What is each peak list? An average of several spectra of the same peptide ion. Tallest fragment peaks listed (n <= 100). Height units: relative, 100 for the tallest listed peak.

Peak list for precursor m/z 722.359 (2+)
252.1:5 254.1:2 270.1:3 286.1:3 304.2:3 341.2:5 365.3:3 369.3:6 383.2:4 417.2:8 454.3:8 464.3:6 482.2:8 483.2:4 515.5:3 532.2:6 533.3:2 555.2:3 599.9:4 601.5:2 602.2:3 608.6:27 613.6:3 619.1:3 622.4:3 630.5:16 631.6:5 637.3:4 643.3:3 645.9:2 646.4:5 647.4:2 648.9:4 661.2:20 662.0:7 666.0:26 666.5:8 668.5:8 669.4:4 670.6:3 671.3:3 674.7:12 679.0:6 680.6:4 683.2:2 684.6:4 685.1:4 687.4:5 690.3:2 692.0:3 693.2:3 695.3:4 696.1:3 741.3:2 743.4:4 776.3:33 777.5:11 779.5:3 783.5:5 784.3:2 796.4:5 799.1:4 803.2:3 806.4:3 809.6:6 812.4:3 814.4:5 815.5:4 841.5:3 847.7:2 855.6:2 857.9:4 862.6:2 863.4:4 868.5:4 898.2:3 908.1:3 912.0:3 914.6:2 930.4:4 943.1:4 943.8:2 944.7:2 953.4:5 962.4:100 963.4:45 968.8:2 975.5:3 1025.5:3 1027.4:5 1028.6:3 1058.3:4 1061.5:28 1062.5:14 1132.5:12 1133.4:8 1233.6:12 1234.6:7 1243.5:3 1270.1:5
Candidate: LPTAVWDEDLER (0.99)
Theoretical neutral mass: 1442.7042 Da; Intensity explained: 53%; Cleavages seen: 10 of 11; Source protein: Exosome complex component rrp43 (rrp43, Q10205); Position in protein: 177-188; Taxon: Schizosaccharomyces pombe; Residues the ladder does not order: E11-R12
Assigned peaks: 286.1 [y2-H2O] | 304.2 [y2] | 383.2 [b4] | 417.2 [y3] | 454.3 [a5] | 464.3 [b5-H2O] | 532.2 [y4] | 533.3 [y4 iso1] | 643.3 [y5-H2O] | 661.2 [y5] | 666.0 [y11++] | 668.5 [b6] | 669.4 [b6 iso1] | 776.3 [y6] | 962.4 [y7] | 963.4 [y7 iso1] | 1027.4 [b9] | 1028.6 [b9 iso1] | 1061.5 [y8] | 1062.5 [y8 iso1] | 1132.5 [y9] | 1133.4 [y9 iso1] | 1233.6 [y10] | 1234.6 [y10 iso1]

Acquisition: Organism of origin: Schizosaccharomyces pombe. Fragmentation mode: CID. The fragment scans are low resolution (about ±0.5 m/z).